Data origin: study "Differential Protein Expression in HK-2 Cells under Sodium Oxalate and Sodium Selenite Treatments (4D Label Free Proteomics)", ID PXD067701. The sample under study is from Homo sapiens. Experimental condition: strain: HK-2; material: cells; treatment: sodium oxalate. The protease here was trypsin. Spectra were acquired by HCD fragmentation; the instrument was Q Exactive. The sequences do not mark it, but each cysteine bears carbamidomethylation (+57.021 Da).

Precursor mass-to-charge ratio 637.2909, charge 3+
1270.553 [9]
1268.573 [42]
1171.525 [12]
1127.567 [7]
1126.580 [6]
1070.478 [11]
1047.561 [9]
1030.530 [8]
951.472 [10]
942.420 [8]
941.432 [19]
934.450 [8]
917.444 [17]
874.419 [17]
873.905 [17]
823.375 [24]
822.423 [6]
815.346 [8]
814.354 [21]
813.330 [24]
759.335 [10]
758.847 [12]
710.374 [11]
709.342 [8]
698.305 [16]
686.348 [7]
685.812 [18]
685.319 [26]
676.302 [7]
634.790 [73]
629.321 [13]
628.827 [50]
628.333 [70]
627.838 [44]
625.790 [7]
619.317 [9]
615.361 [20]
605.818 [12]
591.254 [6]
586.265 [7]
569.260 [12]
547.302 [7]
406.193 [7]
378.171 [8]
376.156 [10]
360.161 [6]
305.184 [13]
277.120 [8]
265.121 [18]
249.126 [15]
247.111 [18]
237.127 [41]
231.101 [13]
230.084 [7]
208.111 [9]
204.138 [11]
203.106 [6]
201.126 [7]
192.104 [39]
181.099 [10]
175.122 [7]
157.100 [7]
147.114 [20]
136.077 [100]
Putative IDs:
  YTEFTPTEKDEYACR (almost certain, 99%)
PTMs: only the fixed ones
Formula: C83H120N20O30S
Calculated mass: 1908.8200 Da
Precursor mass error: +16.2 ppm
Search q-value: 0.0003
From protein: Beta-2-microglobulin (B2M, P61769)
Location: 87-101
Protein's organism: Homo sapiens
Specificity: one end was not made by the enzyme
Marked peaks:
136.077  imm. Y
634.790  y10++
1268.573  y10+
237.127  a2+
685.319  y11++
823.375  y13++
813.330  y6+
941.432  y7+
247.111  b2-H2O+
265.121  b2+
873.905  y14++
698.305  y5+
249.126  internal FT
231.101  internal TE
758.847  y12++
569.260  y4+
1171.525  y9+
1070.478  y8+
376.156  b3-H2O+
378.171  internal TEF
406.193  y3+
625.790  y10-H2O++
676.302  y11-H2O++
175.122  y1+
586.265  y9++
203.106  internal TE-CO
360.161  internal TEF-H2O